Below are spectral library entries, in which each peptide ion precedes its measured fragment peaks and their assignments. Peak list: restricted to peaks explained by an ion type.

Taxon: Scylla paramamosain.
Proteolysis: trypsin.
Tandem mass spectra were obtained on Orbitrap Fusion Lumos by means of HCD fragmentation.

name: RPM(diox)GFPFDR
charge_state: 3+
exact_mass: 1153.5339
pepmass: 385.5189
productMz: [112.087,120.081,157.108,158.092,175.119,254.161,273.119,290.146,417.191,437.214,446.218,474.213,534.267]
intensity: [5,34,4,13,100,5,2,2,4,9,17,13,10]
annotation: ["Imm-R-NH3","Imm-F","y1-H2O","y1-NH3","y1","b2","y2-NH3","y2","b3","y3","a4","b4","y4"]
How sure: 85%

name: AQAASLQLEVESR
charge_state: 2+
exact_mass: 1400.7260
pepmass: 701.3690
productMz: [158.092,175.119,183.076,200.103,254.114,262.151,271.140,490.261,732.388,842.437,860.446,1060.563,1131.600,1202.637]
intensity: [13,98,12,25,14,15,27,10,12,11,100,22,15,25]
annotation: ["y1-NH3","y1","b2-NH3","b2","b3-NH3","y2","b3","y4","y6","y7-H2O","y7","y9","y10","y11"]
How sure: 99%